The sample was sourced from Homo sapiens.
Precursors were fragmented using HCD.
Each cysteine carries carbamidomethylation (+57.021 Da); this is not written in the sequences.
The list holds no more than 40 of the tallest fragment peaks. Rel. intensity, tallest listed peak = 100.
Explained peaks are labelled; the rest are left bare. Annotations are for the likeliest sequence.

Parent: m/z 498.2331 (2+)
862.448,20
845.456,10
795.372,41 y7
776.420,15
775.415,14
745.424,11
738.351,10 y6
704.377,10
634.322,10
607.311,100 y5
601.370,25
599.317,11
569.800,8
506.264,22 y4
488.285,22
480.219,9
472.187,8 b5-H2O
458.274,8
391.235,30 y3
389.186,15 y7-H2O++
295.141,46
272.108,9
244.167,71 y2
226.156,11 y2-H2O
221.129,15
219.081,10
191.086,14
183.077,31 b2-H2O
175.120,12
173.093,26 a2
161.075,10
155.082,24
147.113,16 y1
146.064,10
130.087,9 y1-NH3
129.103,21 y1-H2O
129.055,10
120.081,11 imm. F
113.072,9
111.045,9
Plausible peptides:
1. EAGMTDFPK 0.99
Bonds covered: 7 of 8 | Protein match: Probable methyltransferase-like protein 25 (METTL25, Q8N6Q8) | Protein positions: 85-93 | Order not fixed by the main ion series: E1-A2